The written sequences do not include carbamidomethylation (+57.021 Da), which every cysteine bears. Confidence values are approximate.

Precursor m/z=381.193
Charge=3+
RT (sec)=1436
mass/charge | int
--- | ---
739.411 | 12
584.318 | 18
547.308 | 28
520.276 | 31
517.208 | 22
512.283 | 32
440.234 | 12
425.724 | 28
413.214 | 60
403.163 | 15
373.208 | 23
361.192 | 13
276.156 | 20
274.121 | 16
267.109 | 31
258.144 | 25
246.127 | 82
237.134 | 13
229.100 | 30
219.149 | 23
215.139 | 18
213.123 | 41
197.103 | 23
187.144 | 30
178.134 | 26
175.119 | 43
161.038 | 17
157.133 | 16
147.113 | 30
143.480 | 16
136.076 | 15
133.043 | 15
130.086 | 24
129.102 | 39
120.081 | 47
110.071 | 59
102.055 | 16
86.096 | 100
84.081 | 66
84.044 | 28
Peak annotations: 147.113 = y1 | 276.156 = y2 | 413.214 = y3 | 512.283 = y4 | 739.411 = y6 | 274.121 = b2 | 403.163 = b3 | 517.208 = b4 | 129.102 = y1-18 | 130.086 = y1-17 | 258.144 = y2-18 | 425.724 = y7-18^2 | 133.043 = a1 | 246.127 = a2 | 237.134 = int VH | 267.109 = int HE | 84.044 = immonium E-18 | 84.081 = immonium K-17 | 86.096 = immonium L/I | 102.055 = immonium E | 110.071 = immonium H
Matches:
* CIENIVHEK (prob. 99%)
Modified residues: only the fixed ones; Molecular formula: C48H80N14O16S; Calculated monoisotopic mass: 1140.5597 Da; Matched intensity: 61%; Cleavages seen: 7 of 8; Neutral mass: 1140.557 Da; Residues the ladder does not order: C1-I2

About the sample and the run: The peptides result from digestion with trypsin. What were the spectra measured on? Orbitrap Ascend.